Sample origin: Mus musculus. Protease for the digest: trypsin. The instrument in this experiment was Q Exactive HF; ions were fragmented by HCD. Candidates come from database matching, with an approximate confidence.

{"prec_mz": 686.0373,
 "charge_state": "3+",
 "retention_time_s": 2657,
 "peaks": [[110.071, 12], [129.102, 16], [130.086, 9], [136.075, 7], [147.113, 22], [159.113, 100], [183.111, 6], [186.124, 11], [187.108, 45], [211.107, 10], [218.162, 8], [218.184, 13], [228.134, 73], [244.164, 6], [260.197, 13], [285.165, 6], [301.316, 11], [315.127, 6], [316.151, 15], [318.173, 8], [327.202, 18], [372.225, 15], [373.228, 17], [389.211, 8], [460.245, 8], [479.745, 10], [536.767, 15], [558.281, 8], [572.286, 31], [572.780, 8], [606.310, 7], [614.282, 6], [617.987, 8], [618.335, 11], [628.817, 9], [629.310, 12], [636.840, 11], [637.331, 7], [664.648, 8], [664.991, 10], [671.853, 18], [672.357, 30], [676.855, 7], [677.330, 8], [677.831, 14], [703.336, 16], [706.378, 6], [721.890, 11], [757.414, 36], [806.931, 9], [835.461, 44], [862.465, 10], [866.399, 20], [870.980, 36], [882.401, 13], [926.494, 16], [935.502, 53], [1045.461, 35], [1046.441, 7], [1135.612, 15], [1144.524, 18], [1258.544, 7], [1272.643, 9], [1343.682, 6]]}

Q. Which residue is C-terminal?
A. K = lysine.

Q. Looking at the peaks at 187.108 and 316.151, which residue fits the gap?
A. A gap of 129.043 fits glutamate (E), residue mass 129.043.

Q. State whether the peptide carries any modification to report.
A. No modifications to list.

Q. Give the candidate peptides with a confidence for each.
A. SVEAGVAVAHGTYGNRQVLK, very strong, 99%

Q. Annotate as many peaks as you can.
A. 147.113 -> y1, 260.197 -> y2, 244.164 -> y4++, 1135.612 -> y10, 636.840 -> y11++, 672.357 -> y12++, 721.890 -> y13++, 757.414 -> y14++, 835.461 -> y16++, 870.980 -> y17++, 935.502 -> y18++, 187.108 -> b2, 316.151 -> b3, 129.102 -> y1-H2O, 130.086 -> y1-NH3, 862.465 -> y17-NH3++, 926.494 -> y18-H2O++, 159.113 -> a2, 228.134 -> int QV, 285.165 -> int RQ, 327.202 -> int GVAV, 110.071 -> Imm-H, 136.075 -> Imm-Y

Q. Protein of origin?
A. D-aminoacyl-tRNA deacylase 2 (Dtd2, Q8BHA3), residues 136 to 155.